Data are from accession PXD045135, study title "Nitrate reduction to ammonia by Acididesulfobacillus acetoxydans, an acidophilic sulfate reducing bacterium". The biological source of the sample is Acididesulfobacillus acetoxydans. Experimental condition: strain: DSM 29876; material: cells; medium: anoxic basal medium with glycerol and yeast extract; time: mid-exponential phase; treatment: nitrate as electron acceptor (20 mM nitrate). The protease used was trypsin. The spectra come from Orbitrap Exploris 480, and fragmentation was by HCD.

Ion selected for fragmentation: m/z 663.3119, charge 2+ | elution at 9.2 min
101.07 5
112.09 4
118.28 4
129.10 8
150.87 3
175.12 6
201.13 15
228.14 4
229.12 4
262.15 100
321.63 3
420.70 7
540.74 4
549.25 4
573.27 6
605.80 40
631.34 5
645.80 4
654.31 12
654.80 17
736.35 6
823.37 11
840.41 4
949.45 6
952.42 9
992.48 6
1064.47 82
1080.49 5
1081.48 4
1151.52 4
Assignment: DLQESYGRDSR (99%)
Theoretical neutral mass: 1324.6008 Da | Backbone bonds with an ion: 6 of 10 | From protein: Segregation and condensation protein B (scpB, A0A8S0WGP9) | Protein positions: 44-54 | Protein's organism: Acididesulfobacillus acetoxydans | Measured neutral mass: 1324.609 Da | Residues whose order the peaks leave open: Q3-E4, S5-R8
Fragment ions: 101.07 is imm(Q), 112.09 is imm(R-NH3), 175.12 is y1+, 201.13 is a2+, 229.12 is b2+, 262.15 is y2+, 420.70 is y7++, 540.74 is y9-NH3++, 549.25 is y9++, 573.27 is y5-NH3+, 605.80 is y10++, 654.31 is parent-H2O++, 654.80 is parent-NH3++, 736.35 is y6-NH3+, 823.37 is y7-NH3+, 840.41 is y7+, 949.45 is b8+, 952.42 is y8-NH3+, 1064.47 is b9+, 1080.49 is y9-NH3+, 1151.52 is b10+